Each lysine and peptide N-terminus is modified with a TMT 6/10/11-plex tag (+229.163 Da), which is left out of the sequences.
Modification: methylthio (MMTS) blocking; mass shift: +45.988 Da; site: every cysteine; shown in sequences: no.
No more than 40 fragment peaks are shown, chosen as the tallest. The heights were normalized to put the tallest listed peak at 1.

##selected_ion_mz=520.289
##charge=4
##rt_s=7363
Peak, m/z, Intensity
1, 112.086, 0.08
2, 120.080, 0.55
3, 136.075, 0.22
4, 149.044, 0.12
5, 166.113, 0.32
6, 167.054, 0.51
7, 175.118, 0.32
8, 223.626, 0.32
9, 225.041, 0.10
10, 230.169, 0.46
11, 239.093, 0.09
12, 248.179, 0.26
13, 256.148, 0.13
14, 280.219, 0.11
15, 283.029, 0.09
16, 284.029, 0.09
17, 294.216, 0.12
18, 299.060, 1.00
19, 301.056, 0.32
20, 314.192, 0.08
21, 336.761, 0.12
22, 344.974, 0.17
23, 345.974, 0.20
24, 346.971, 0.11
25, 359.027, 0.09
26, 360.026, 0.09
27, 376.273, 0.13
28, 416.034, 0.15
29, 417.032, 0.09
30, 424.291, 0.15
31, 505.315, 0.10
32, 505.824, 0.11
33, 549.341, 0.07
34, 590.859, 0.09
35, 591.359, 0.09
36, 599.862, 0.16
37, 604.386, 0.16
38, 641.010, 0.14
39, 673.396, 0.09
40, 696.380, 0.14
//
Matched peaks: {"175.118": "y_1 +R", "166.113": "y_2 2+ +R", "223.626": "y_3 2+ +D", "294.216": "b_1 2+ +K", "424.291": "b_3 2+ +LF", "505.824": "b_4 2+ +Y", "549.341": "b_5 2+ +S", "599.862": "b_6 2+ +T", "673.396": "b_7 2+ +F", "314.192": "y_2-NH3", "590.859": "b_6-H2O 2+", "112.086": "immonium R-NH3", "120.080": "immonium F", "136.075": "immonium Y", "230.169": "intact tag", "591.359": "b_6-H2O 2+ isotope"}
Proposed sequence: KLFYSTFATDDRR
Reliability: 99%
Share of listed intensity explained: 42%; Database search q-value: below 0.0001

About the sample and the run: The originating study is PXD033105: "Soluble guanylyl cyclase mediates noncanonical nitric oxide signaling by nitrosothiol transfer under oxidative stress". Organisms in this study: Mus musculus and Rattus norvegicus. The digest was prepared with trypsin. The instrument in this experiment was Q Exactive HF.